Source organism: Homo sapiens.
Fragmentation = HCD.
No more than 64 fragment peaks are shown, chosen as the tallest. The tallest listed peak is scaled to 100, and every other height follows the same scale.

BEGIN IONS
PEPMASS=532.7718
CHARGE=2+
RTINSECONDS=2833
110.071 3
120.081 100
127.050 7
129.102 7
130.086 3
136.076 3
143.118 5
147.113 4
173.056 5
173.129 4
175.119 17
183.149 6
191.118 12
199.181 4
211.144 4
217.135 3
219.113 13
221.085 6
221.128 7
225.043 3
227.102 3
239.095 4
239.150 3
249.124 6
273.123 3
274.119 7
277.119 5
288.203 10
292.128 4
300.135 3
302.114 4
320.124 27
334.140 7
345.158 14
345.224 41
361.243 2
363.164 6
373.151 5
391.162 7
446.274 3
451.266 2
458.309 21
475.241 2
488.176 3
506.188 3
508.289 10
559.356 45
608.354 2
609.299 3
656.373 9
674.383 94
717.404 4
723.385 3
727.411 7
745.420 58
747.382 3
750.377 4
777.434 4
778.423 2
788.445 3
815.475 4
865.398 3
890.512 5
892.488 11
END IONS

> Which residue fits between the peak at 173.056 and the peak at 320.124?
It works out to 147.068, which fits phenylalanine (F) (residue mass 147.068).

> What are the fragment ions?
175.119 = y1, 288.203 = y2, 345.224 = y3, 458.309 = y4, 559.356 = y5, 674.383 = y6, 745.420 = y7, 892.488 = y8, 173.056 = b2, 320.124 = b3, 391.162 = b4, 506.188 = b5, 656.373 = y6-H2O, 727.411 = y7-H2O, 302.114 = b3-H2O, 373.151 = b4-H2O, 488.176 = b5-H2O, 292.128 = a3, 363.164 = a4, 191.118 = int. FA-CO, 219.113 = int. FA, 334.140 = int. DFA, 120.081 = imm(F)

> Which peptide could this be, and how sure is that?
GDFADTLGLR (confident)

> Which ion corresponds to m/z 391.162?
At m/z 391.162: b4, corresponding to the first 4 residues (GDFA), charge 1+.

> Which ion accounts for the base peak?
Ion imm(F) is the peak at m/z 120.081: the immonium ion of phenylalanine.

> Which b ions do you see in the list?
b2, b3, b4 and b5.

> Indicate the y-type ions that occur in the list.
y1, y2, y3, y4, y5, y6, y7 and y8.